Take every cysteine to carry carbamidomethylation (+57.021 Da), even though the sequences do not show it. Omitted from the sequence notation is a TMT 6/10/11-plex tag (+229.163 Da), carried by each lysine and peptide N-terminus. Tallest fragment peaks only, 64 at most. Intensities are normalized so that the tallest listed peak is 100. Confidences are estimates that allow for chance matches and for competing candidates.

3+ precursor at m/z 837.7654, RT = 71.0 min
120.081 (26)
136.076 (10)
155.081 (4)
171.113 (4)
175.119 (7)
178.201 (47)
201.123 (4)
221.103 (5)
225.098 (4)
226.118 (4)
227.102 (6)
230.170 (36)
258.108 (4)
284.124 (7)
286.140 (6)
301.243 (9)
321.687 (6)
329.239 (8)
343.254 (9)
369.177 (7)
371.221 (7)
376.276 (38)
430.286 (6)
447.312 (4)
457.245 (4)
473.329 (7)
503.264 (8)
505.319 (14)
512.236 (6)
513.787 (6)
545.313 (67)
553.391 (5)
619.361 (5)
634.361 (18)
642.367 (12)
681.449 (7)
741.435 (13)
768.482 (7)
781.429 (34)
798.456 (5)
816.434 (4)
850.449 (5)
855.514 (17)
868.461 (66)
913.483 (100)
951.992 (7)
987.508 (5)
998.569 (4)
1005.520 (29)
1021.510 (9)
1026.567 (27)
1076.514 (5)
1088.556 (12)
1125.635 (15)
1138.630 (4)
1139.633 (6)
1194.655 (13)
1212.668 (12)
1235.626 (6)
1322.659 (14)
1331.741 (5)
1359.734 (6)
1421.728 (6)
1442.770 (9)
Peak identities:
y1 +K	376.276
y2 +E	505.319
y3 +E	634.361
y4 +F	781.429
y5 +S	868.461
y6 +H	1005.520
y6²⁺	503.264
b1 +V	329.239
b2 +T	430.286
b3 +D	545.313
b4 +P	642.367
b5 +V	741.435
b6 +G	798.456
b7 +D	913.483
b8 +I	1026.567
b9 +V	1125.635
b10 +S	1212.668
b11 +F	1359.734
y5-H2O	850.449
y6-H2O	987.508
y7-CH4SO	1088.556
y8-CH4SO	1235.626
y9-CH4SO	1322.659
y10-CH4SO	1421.728
b10-H2O	1194.655
b12-CH4SO	1442.770
a1	301.243
a8	998.569
a11	1331.741
parent-CH4SO³⁺	816.434
int. HS	225.098
int. GDI	286.140
int. DPVG	369.177
immonium F	120.081
tag ion	230.170
Rank 1: VTDPVGDIVSFM[+15.9949]HSFEEK
Probability correct: 0.99
Next best: n/a
Molecular formula: C107[13C]8H177N23[15N]2O35S | Precursor mass error: -1.0 ppm | Matched intensity: 74% | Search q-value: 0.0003 | Source protein: FAS-associated factor 2 (Faf2, Q3TDN2) | Protein positions: 129-146 | Organism: Mus musculus

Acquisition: The sample under study is from Mus musculus. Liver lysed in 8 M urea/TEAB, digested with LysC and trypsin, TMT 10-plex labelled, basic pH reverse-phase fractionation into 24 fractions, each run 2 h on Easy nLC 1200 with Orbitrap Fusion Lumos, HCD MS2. Sample details: run type: fraction series; material: liver; genotype: Hlcs floxed; time: 24 h fasted; tmt mix: eGFP-injected control and iCre-injected Hlcs liver knockout; fraction: 3. Cleavage enzyme: trypsin. Note that the data were acquired on Orbitrap Fusion Lumos with HCD fragmentation.